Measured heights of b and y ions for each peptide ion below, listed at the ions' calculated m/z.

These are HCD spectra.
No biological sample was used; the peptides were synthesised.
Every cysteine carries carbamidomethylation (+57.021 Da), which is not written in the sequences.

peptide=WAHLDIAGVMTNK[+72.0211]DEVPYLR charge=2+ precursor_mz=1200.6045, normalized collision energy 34
	175.119, 48 y1+
	288.203, 9 y2+
	395.183, 100 b3+
	451.266, 10 y3+
	508.267, 16 b4+
	548.319, 48 y4+
	623.294, 48 b5+
	647.388, 23 y5+
	736.378, 17 b6+
	776.430, 35 y6+
	807.415, 12 b7+
	864.436, 12 b8+
	891.457, 6 y7+
	963.505, 13 b9+
	1072.046, 9 y18++
	1205.616, 11 y9+
	1306.664, 18 y10+
	1437.704, 38 y11+
	1536.773, 16 y12+
	1593.794, 41 y13+
	1664.831, 56 y14+
	1777.915, 23 y15+
	1892.942, 24 y16+

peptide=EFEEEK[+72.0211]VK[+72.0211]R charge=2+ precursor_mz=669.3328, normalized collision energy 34
	175.119, 100 y1+
	277.118, 19 b2+
	337.713, 6 y4++
	375.235, 66 y2+
	474.303, 59 y3+
	674.420, 70 y4+
	803.462, 74 y5+
	932.505, 75 y6+
	1061.547, 70 y7+
	1208.616, 6 y8+

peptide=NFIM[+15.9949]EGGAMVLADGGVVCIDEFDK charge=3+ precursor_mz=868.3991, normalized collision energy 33
	147.113, 30 y1+
	262.119, 16 b2+
	262.140, 36 y2+
	375.203, 34 b3+
	409.208, 34 y3+
	522.238, 12 b4+
	538.251, 47 y4+
	653.278, 89 y5+
	765.324, 16 b7+
	766.362, 54 y6+
	836.361, 91 b8+
	967.401, 100 b9+
	1066.470, 80 b10+
	1181.551, 21 y10+
	1238.572, 45 y11+

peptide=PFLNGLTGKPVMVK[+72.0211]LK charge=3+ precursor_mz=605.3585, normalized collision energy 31
	147.113, 54 y1+
	245.128, 98 b2+
	260.197, 32 y2+
	358.213, 22 b3+
	443.775, 60 y7++
	460.313, 27 y3+
	472.255, 11 b4+
	507.823, 14 y8++
	529.277, 10 b5+
	536.333, 1 y9++
	559.381, 37 y4+
	586.857, 3 y10++
	628.347, 13 b12++
	642.361, 8 b6+
	643.399, 1 y11++
	671.910, 10 y12++
	690.422, 94 y5+
	728.931, 41 y13++
	743.409, 10 b7+
	785.473, 93 y14++
	789.490, 10 y6+
	800.430, 6 b8+
	834.481, 5 b15++
	859.008, 25 y15++
	886.543, 100 y7+
	928.525, 9 b9+
	1014.638, 6 y8+
	1071.659, 15 y9+
	1172.707, 19 y10+
	1456.856, 2 y13+

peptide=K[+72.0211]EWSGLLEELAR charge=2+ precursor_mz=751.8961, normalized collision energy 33
	175.119, 10 y1+
	246.156, 5 y2+
	330.166, 45 b2+
	359.240, 9 y3+
	387.195, 1 b6++
	488.283, 12 y4+
	508.258, 1 b8++
	516.245, 18 b3+
	587.317, 1 y10++
	603.277, 4 b4+
	617.325, 15 y5+
	629.322, 1 b10++
	660.299, 1 b5+
	730.409, 24 y6+
	773.383, 1 b6+
	843.493, 11 y7+
	886.467, 1 b7+
	900.515, 48 y8+
	987.547, 70 y9+
	1173.626, 100 y10+
	1302.669, 22 y11+

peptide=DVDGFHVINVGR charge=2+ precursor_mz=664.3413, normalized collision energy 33
	175.119, 79 y1+
	215.103, 33 b2+
	232.140, 12 y2+
	330.130, 8 b3+
	331.209, 9 y3+
	387.151, 17 b4+
	397.735, 86 y7++
	445.252, 37 y4+
	471.269, 9 y8++
	499.780, 31 y9++
	548.775, 6 b10++
	557.294, 37 y10++
	558.336, 97 y5+
	606.828, 18 y11++
	657.404, 99 y6+
	671.278, 30 b6+
	770.347, 17 b7+
	794.463, 100 y7+
	883.431, 15 b8+
	941.532, 11 y8+
	998.553, 29 y9+
	1096.542, 9 b10+
	1113.580, 32 y10+
	1153.564, 7 b11+

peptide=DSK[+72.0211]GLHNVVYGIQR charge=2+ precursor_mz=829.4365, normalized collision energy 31
	175.119, 100 y1+
	203.066, 4 b2+
	303.178, 16 y2+
	403.182, 68 b3+
	416.262, 1 y3+
	460.204, 83 b4+
	473.283, 22 y4+
	543.296, 23 y9++
	573.288, 36 b5+
	628.349, 19 y11++
	636.346, 68 y5+
	710.347, 48 b6+
	728.407, 7 y12++
	735.415, 86 y6+
	742.381, 9 b13++
	771.923, 10 y13++
	824.390, 69 b7+
	834.483, 47 y7+
	923.458, 26 b8+
	948.526, 45 y8+
	1022.527, 2 b9+
	1085.585, 13 y9+

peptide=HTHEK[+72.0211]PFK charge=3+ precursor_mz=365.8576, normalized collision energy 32
	147.113, 100 y1+
	188.590, 19 b3++
	239.114, 17 b2+
	294.181, 42 y2+
	296.179, 1 y4++
	353.169, 81 b5++
	360.700, 1 y5++
	376.173, 17 b3+
	391.234, 65 y3+
	401.696, 43 b6++
	429.229, 11 y6++
	475.230, 8 b7++
	479.753, 7 y7++
	505.215, 12 b4+
	591.350, 12 y4+
	705.331, 67 b5+
	720.393, 15 y5+
	802.384, 1 b6+

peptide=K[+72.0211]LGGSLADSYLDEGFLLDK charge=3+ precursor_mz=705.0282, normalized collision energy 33
	147.113, 62 y1+
	258.145, 15 b5++
	262.140, 39 y2+
	314.207, 11 b2+
	350.205, 9 b7++
	371.229, 11 b3+
	375.224, 34 y3+
	428.250, 21 b4+
	451.235, 7 b9++
	488.308, 18 y4+
	515.282, 19 b5+
	589.309, 7 b11++
	628.366, 31 b6+
	635.376, 10 y5+
	692.398, 47 y6+
	699.404, 9 b7+
	814.430, 13 b8+
	821.440, 32 y7+
	843.417, 8 y15++
	901.463, 44 b9+
	936.467, 100 y8+
	1049.551, 54 y9+

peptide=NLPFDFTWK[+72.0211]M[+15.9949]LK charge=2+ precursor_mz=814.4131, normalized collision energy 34
	147.113, 100 y1+
	228.134, 38 b2+
	260.197, 75 y2+
	325.187, 15 b3+
	407.232, 18 y3+
	607.348, 23 y4+
	793.428, 46 y5+
	894.475, 12 y6+
	1041.544, 35 y7+
	1156.571, 37 y8+
	1303.639, 24 y9+
	1400.692, 20 y10+

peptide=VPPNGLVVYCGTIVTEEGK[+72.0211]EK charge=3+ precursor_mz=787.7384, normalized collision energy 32
	147.113, 73 y1+
	197.128, 50 b2+
	294.181, 5 b3+
	396.193, 4 y6++
	476.271, 19 y3+
	496.251, 3 y8++
	533.293, 39 y4+
	578.330, 29 b6+
	603.317, 2 y10++
	662.336, 27 y5+
	677.398, 47 b7+
	711.843, 3 y12++
	776.466, 40 b8+
	791.378, 9 y6+
	842.909, 8 y14++
	892.426, 100 y7+
	939.530, 37 b9+
	991.494, 65 y8+
	1083.043, 27 y19++
	1099.560, 12 b10+
	1104.578, 27 y9+
	1156.582, 1 b11+
	1205.626, 10 y10+
	1262.647, 2 y11+

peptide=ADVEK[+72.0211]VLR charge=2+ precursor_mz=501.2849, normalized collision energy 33
	175.119, 31 y1+
	187.071, 17 b2+
	286.140, 7 b3+
	288.203, 20 y2+
	294.197, 3 y4++
	358.719, 2 y5++
	387.271, 29 y3+
	408.253, 4 y6++
	415.182, 2 b4+
	587.388, 68 y4+
	615.298, 1 b5+
	716.430, 100 y5+
	815.499, 48 y6+
	930.525, 16 y7+

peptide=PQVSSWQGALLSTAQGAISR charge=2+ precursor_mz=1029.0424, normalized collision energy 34
	175.119, 30 y1+
	226.119, 100 b2+
	262.151, 12 y2+
	325.187, 31 b3+
	375.235, 4 y3+
	412.219, 12 b4+
	503.294, 10 y5+
	631.352, 5 y6+
	702.389, 8 y7+
	803.437, 8 y8+
	813.389, 6 b7+
	890.469, 30 y9+
	941.448, 6 b9+
	1003.553, 21 y10+
	1116.637, 20 y11+
	1244.696, 44 y13+
	1372.754, 17 y14+
	1732.898, 6 y17+

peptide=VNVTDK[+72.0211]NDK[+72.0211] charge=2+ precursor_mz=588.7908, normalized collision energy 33
	214.119, 78 b2+
	313.187, 9 b3+
	414.235, 4 b4+
	763.347, 68 y5+
	864.395, 100 y6+
	963.463, 48 y7+
	1077.506, 22 y8+